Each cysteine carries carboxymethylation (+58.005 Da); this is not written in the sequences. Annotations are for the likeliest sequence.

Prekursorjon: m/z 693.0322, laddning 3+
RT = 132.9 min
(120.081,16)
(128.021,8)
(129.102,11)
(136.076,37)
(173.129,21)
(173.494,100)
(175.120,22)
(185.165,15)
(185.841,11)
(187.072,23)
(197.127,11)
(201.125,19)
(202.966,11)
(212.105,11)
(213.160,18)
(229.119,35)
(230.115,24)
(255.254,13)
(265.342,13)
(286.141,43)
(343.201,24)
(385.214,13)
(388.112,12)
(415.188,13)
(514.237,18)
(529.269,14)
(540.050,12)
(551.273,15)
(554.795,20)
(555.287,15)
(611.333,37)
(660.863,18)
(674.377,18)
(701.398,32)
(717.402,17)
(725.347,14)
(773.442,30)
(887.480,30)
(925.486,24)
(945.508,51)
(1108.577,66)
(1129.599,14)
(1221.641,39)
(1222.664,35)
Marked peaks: 175.120: y(1), 674.377: y(5), 773.442: y(6), 945.508: y(8), 1108.577: y(9), 554.795: y(9)(2+), 1221.641: y(10), 611.333: y(10)(2+), 660.863: y(11)(2+), 717.402: y(12)(2+), 229.119: b(2), 286.141: b(3), 415.188: b(4), 887.480: y(15)-H2O(2+), 201.125: a(2), 185.165: internal LV-CO, 187.072: internal GE, 212.105: internal TQ-H2O, 213.160: internal LV, 230.115: internal TQ, 343.201: internal TQL, 136.076: imm. Y
Match: (fo)-SLGETQLVLYGDVEELKR
Probability correct: 75%
Alternatives: S(fo)LGETQLVLYGDVEELKR [10%]
The doubt is over which residue is modified.
Source protein: Cytoskeleton-associated protein 4 (CKAP4, Q07065)
Observed mass: 2076.075 Da

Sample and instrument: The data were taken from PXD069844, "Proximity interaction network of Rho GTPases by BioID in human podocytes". The sample derives from Homo sapiens. BioID proximity labelling in immortalized human podocytes with BirA-tagged RhoA, Rac1 and Cdc42 baits. Baits cover wild-type, nucleotide-free and constitutively active forms to map interactors of each nucleotide state. The sample: material: immortalized podocytes, streptavidin pulldown; treatment: BioID bait Cdc42; genotype: wild type. Enzyme used for proteolysis: trypsin. Measured on Orbitrap Fusion.